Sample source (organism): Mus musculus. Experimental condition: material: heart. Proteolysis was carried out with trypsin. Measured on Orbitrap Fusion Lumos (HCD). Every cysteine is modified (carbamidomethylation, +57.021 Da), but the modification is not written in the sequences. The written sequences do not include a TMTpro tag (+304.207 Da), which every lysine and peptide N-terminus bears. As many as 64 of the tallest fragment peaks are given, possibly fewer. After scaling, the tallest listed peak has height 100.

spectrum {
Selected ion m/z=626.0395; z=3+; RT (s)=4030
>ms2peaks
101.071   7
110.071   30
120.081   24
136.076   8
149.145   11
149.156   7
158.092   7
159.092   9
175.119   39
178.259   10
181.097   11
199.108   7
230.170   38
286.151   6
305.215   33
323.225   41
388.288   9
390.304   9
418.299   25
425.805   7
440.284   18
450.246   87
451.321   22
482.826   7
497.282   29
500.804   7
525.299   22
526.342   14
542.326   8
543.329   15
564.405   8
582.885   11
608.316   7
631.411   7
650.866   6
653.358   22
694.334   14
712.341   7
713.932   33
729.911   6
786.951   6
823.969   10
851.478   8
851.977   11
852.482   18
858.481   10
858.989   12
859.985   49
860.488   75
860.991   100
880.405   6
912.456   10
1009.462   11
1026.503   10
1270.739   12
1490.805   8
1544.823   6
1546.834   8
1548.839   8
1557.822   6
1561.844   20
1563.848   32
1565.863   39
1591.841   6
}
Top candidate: LKNSLFDFQR, probability 99%
PTMs: only the fixed ones
Mass error: +5.5 ppm
Intensity explained: 30%
Bond coverage: 7 of 9
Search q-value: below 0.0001
From protein: Fibrinogen alpha chain (Fga, E9PV24)
Residues: 89-98
Taxon: Mus musculus
Order not shown by the fragments: F6-D7, F8-Q9
Fragment matches:
y1	175.12
y3	450.25
y5	712.34
y7	912.46
y8	1026.50
y9++	729.91
b1	418.30
b2++	425.81
b3++	482.83
b4++	526.34
b5++	582.89
b7++	713.93
y1-NH3	158.09
y2-NH3	286.15
y5-H2O	694.33
a1	390.30
Imm-Q	101.07
Imm-F	120.08
tag ion	305.22